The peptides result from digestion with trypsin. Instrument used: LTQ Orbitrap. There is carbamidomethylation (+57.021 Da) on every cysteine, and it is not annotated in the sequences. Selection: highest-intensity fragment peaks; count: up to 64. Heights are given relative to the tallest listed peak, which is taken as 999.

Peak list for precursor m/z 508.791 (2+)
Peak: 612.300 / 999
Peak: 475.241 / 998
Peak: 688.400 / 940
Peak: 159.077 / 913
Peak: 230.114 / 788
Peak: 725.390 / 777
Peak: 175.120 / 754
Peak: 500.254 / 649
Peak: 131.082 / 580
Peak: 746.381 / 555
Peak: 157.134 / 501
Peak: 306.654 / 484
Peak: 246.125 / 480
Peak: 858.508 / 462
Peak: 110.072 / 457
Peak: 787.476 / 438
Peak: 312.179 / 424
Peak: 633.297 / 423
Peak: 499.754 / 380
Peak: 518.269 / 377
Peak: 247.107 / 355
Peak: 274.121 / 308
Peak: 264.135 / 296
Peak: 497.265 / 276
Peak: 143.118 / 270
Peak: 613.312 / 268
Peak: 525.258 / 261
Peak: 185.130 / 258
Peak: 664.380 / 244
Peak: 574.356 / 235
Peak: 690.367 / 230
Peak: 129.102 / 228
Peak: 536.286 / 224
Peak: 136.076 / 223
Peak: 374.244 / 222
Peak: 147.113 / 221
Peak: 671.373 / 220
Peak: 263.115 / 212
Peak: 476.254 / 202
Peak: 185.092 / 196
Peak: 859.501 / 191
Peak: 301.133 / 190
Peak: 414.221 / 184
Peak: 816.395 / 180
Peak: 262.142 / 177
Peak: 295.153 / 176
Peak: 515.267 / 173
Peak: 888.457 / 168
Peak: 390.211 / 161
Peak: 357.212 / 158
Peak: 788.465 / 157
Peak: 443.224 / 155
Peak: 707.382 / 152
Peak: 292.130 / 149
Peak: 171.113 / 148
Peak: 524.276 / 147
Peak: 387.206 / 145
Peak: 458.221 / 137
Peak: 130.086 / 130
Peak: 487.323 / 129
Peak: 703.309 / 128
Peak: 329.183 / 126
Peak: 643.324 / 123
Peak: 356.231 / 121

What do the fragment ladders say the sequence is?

The neutral mass is 1015.567 Da for the 2+ precursor at m/z 508.791.

We read the y series from the C-terminus, starting from water plus a proton (19.018):
y1 147.113: +128.095 = K
y3 374.244: +227.131 = perhaps A + R, or L/I + N, or Q + V (order unknown)
y4 487.323: +113.079 = L/I
y5 574.356: +87.033 = S
y6 688.400: +114.044 = N
y7 787.476: +99.076 = V
y8 858.508: +71.032 = A
Spacing between the final y ion and MH+: 158.07 = perhaps A + S, or G + T (order unknown)

b ladder, starting at 1.007 for a proton, read from the N-terminus:
b2 159.077: +158.070 = perhaps A + S, or G + T (order unknown)
b3 230.114: +71.037 = A
b4 329.183: +99.069 = V
b5 443.224: +114.041 = N

That gives <gap 158.070>AVNSL<gap 227.131>K; these steps do not settle the rest. Leu and Ile weigh the same, so both are written L.

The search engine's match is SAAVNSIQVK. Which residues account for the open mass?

158.070 = SA (calculated 158.069)
227.131 = QV (calculated 227.127)
The whole peptide comes to 1015.566 Da, against 1015.567 measured.

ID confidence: very strong, 99%
Ion assignments: y1-H2O = 129.102, y1-NH3 = 130.086, a2 = 131.082, y1 = 147.113, b2 = 159.077, b3 = 230.114, b4 = 329.183, y3-H2O = 356.231, y3-NH3 = 357.212, y3 = 374.244, b5 = 443.224, y4 = 487.323, y5 = 574.356, y6-NH3 = 671.373, y6 = 688.400, y7 = 787.476, y8 = 858.508